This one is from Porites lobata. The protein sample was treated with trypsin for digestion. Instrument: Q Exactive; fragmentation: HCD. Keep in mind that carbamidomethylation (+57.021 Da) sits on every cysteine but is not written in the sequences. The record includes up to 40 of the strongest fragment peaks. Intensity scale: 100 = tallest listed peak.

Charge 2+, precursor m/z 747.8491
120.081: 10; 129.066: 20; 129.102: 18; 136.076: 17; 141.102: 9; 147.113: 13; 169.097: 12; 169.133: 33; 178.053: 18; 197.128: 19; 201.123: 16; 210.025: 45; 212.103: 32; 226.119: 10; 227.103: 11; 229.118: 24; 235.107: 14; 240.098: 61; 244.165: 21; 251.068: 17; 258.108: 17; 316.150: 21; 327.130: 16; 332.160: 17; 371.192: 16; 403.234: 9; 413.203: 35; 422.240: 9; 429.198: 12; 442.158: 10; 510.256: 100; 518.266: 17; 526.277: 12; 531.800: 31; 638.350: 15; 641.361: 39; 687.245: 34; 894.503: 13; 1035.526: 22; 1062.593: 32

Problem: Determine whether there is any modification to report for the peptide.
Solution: No, none.

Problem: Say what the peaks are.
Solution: 316.150 = y3, 413.203 = y4, 510.256 = y5, 638.350 = y6, 1035.526 = y9, 518.266 = y9++, 258.108 = b2, 240.098 = b2-H2O, 327.130 = b3-H2O, 442.158 = b4-H2O, 526.277 = internal PNWK

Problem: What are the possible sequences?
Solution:
* EQSDPNWKPPPEA [99%]

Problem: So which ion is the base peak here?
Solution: m/z 510.256, ion y5, the last 5 residues (PPPEA), charge 1+.